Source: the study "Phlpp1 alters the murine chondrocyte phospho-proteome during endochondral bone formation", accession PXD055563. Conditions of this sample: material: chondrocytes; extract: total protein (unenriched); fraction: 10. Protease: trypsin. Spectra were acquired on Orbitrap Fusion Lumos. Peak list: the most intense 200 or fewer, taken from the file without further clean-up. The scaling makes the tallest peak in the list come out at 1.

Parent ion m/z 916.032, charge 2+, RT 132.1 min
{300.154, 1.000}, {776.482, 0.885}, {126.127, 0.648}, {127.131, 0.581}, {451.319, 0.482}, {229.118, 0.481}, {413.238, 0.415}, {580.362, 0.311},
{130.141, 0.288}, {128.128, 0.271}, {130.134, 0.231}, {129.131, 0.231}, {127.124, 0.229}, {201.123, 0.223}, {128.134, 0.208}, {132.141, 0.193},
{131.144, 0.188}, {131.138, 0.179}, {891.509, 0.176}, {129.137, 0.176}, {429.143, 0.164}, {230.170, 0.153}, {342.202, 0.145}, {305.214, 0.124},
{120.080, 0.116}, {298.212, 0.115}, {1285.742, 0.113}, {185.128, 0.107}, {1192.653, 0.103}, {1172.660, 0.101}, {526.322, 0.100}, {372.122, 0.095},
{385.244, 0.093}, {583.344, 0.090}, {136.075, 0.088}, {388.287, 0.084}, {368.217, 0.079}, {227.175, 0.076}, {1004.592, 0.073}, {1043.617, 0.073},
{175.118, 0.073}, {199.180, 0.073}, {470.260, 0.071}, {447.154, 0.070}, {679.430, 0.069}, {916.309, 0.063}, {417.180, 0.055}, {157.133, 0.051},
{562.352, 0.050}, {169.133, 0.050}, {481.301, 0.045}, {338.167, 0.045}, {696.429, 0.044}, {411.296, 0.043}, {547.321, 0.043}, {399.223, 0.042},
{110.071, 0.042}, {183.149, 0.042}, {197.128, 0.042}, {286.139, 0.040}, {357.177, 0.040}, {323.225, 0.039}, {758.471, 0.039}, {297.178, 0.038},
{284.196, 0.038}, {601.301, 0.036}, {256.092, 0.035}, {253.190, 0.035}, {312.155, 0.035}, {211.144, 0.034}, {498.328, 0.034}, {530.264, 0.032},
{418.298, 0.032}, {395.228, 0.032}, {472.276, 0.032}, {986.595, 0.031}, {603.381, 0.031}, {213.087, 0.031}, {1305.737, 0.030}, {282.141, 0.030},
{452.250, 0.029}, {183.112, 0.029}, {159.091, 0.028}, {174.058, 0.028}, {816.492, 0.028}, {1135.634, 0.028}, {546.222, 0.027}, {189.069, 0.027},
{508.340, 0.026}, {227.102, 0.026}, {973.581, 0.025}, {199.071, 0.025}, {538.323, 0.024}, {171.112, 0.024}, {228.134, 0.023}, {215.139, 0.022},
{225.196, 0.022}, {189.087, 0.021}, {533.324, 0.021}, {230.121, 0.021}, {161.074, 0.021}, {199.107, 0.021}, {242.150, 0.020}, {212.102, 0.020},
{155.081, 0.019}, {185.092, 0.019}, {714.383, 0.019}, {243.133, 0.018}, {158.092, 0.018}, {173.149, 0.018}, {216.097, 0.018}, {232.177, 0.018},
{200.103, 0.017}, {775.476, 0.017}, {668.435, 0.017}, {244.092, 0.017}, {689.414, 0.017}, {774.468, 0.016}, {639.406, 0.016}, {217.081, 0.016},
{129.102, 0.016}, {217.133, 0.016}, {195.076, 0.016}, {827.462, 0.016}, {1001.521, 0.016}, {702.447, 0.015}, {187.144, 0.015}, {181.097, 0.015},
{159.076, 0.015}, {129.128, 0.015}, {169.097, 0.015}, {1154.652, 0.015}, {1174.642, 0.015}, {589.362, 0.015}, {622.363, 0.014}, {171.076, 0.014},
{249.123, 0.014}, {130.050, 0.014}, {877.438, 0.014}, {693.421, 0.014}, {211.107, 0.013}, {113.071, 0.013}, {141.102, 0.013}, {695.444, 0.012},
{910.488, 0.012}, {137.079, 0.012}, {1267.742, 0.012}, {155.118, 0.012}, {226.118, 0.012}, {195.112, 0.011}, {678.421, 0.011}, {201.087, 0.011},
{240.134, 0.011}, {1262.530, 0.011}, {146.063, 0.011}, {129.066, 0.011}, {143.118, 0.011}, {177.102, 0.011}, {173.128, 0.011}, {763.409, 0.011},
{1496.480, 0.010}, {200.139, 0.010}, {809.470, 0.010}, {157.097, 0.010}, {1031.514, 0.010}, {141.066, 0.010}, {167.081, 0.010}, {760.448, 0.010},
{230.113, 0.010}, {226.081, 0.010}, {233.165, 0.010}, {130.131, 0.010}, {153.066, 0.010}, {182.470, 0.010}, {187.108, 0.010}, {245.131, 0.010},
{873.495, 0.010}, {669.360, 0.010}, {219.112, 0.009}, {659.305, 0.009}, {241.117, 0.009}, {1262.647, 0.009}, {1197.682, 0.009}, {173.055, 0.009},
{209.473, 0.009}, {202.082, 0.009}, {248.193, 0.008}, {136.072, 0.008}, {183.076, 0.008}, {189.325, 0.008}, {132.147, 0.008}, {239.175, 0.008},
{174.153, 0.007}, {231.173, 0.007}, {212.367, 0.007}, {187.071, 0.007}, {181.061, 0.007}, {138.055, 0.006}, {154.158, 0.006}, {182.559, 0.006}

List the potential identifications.
DLAILLGMLDPVEK[TMTpro]
Conf.: 0.99

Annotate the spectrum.
126.13 = reporter ion, 127.12 = reporter ion, 127.13 = reporter ion, 128.13 = reporter ion, 128.13 = reporter ion, 129.13 = reporter ion, 129.13 = reporter ion, 129.14 = reporter ion, 130.13 = reporter ion, 130.13 = reporter ion, 130.14 = reporter ion, 131.14 = reporter ion, 131.14 = reporter ion, 132.14 = reporter ion, 132.15 = reporter ion, 143.12 = internal LG-CO, 157.13 = internal LA-CO, 161.07 = internal GM-CO, 169.13 = internal PV-CO, 171.11 = internal LG, 185.09 = internal DP-CO, 185.13 = internal LA, 189.07 = internal GM, 197.13 = internal PV, 199.18 = internal IL-CO, 201.12 = a2+, 211.11 = b2-H2O+, 213.09 = internal DP, 227.18 = internal IL, 229.12 = b2+, 230.12 = b2+ 13C, 245.13 = internal ML, 282.14 = b3-H2O+, 284.20 = internal LLG, 298.21 = internal LAI, 300.15 = b3+, 305.21 = tag ion, 312.16 = internal DPV, 385.24 = a4+, 395.23 = b4-H2O+, 411.30 = internal LAIL, 413.24 = b4+, 417.18 = internal GMLD, 451.32 = y1+, 498.33 = a5+, 526.32 = b5+, 562.35 = y2-H2O+, 580.36 = y2+, 639.41 = b6+, 668.44 = a7+, 678.42 = b7-H2O+, 679.43 = y3+, 696.43 = b7+, 758.47 = y4-H2O+, 776.48 = y4+, 827.46 = b8+, 873.50 = y5-H2O+, 891.51 = y5+, 1004.59 = y6+, 1135.63 = y7+, 1174.64 = y8-H2O+, 1192.65 = y8+, 1305.74 = y9+

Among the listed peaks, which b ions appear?
b2, b3, b4, b5, b6, b7 and b8.

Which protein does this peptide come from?
Peroxiredoxin-6 (Prdx6, O08709), residues 109 to 122.

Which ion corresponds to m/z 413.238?
m/z 413.238 is b4+: the first 4 residues (DLAI), charge 1+.